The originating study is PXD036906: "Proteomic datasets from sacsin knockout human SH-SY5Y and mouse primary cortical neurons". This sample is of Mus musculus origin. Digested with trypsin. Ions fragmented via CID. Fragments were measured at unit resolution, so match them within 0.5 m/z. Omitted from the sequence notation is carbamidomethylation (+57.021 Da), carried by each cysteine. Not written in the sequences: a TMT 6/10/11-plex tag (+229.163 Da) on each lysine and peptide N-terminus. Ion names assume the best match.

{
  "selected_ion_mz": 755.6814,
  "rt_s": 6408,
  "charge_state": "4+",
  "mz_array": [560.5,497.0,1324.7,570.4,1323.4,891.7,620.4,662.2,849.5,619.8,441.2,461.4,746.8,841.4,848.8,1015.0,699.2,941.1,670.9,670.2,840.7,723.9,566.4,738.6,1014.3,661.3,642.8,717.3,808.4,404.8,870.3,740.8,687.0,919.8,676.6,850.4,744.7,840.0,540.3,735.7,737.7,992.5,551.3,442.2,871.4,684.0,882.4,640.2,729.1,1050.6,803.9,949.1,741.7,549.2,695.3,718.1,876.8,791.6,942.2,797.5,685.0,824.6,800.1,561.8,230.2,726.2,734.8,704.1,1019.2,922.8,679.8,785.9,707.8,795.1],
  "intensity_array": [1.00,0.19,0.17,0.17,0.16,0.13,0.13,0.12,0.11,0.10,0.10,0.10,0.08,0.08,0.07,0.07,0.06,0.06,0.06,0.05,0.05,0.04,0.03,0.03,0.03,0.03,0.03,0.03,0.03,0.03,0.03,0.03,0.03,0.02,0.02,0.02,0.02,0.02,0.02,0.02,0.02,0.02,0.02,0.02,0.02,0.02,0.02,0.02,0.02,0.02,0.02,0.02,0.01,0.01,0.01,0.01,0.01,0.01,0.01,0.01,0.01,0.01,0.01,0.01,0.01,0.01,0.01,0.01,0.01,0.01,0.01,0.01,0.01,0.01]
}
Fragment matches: y7 at 870.3, y12 at 1323.4, y12++ at 662.2, y14++ at 891.7, y15++ at 941.1, b6 at 808.4, b7++ at 461.4, b8 at 992.5, b8++ at 497.0, b9++ at 570.4, b10++ at 619.8, b12++ at 849.5, y7 13C at 871.4
Proposed peptide: ALAPLLLAFVTKPN(+0.98)GALETCSFAR
P(correct): 0.80